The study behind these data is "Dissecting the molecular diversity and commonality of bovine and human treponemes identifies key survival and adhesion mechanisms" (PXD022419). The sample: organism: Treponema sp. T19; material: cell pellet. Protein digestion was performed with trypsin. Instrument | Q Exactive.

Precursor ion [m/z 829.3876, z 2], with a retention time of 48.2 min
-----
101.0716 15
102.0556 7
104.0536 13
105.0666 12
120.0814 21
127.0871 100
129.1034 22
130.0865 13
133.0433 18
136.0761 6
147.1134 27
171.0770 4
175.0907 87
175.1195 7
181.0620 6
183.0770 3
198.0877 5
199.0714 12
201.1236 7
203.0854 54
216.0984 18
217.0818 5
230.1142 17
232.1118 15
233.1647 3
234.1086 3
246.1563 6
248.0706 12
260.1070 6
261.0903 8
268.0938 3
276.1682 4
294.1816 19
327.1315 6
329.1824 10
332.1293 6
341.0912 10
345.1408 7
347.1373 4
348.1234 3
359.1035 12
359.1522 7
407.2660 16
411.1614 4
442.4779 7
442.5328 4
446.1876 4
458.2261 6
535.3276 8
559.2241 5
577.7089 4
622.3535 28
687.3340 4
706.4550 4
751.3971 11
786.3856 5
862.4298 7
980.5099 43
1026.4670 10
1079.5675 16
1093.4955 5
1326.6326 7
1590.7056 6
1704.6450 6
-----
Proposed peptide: AMESC[+57.0215]VTQESQLFK
Confidence in the match: almost certain, 99%
Modifications: carbamidomethylation on C5
Matched intensity: 70%
Bonds covered: 10 of 13
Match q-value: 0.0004
Source protein: Thiol reductant ABC exporter, CydC subunit (HMPREF9195_02274, A0AA87NP37)
Observed mass: 1656.761 Da
Residues whose order the peaks leave open: A1-M2, S4-C5, T7-Q8
Labelled peaks:
175.0907,a2
203.0854,b2
980.5099,y8
622.3535,y5
147.1134,y1
129.1034,y1-H2O
120.0814,immonium F
294.1816,y2
133.0433,immonium C(cam)
216.0984,internal-SQ
230.1142,internal-TQ
407.2660,y3
1079.5675,y9
101.0716,immonium Q
232.1118,internal-C[+57.0215]V-CO
104.0536,immonium M
130.0865,y1-NH3
199.0714,internal-ES-H2O
248.0706,internal-SC[+57.0215]
751.3971,y6
329.1824,internal-VTQ
261.0903,internal-ME
535.3276,y4
345.1408,internal-QES
201.1236,internal-VT
1326.6326,y11
862.4298,y7-NH3
102.0556,immonium E
327.1315,internal-QES-H2O
332.1293,b3
260.1070,internal-C[+57.0215]V
458.2261,internal-VTQE
198.0877,internal-SQ-H2O
217.0818,internal-ES
347.1373,internal-SC[+57.0215]V
446.1876,internal-TQES
348.1234,internal-MES